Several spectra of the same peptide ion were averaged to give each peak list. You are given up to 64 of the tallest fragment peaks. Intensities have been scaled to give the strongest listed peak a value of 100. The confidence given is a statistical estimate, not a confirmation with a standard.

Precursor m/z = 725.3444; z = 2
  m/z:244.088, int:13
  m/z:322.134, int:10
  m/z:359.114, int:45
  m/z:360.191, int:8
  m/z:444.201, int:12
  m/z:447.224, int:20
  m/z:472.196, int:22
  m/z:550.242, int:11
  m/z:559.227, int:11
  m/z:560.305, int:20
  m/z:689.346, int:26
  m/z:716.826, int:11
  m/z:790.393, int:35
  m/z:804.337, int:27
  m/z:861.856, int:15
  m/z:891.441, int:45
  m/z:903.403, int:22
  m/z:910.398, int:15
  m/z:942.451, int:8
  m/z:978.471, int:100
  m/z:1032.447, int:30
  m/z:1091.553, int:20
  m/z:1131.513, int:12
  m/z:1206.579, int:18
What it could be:
#1 NEDISTTELSGGAR	0.99
Elemental formula: C57H96N18O26; Bond coverage: 9 of 13
Fragment matches:
  m/z:244.088, int:13, assignment:b_2
  m/z:322.134, int:10, assignment:unknown
  m/z:359.114, int:45, assignment:b_3
  m/z:360.191, int:8, assignment:y_4
  m/z:444.201, int:12, assignment:a_4
  m/z:447.224, int:20, assignment:y_5
  m/z:472.196, int:22, assignment:b_4
  m/z:550.242, int:11, assignment:unknown
  m/z:559.227, int:11, assignment:b_5
  m/z:560.305, int:20, assignment:y_6
  m/z:689.346, int:26, assignment:y_7
  m/z:716.826, int:11, assignment:prec-NH3^2+
  m/z:790.393, int:35, assignment:y_8
  m/z:804.337, int:27, assignment:unknown
  m/z:861.856, int:15, assignment:unknown
  m/z:891.441, int:45, assignment:y_9
  m/z:903.403, int:22, assignment:unknown
  m/z:910.398, int:15, assignment:unknown
  m/z:942.451, int:8, assignment:unknown
  m/z:978.471, int:100, assignment:y_10
  m/z:1032.447, int:30, assignment:unknown
  m/z:1091.553, int:20, assignment:y_11
  m/z:1131.513, int:12, assignment:unknown
  m/z:1206.579, int:18, assignment:y_12

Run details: Species sampled: Zea mays. The fragmentation method was CID.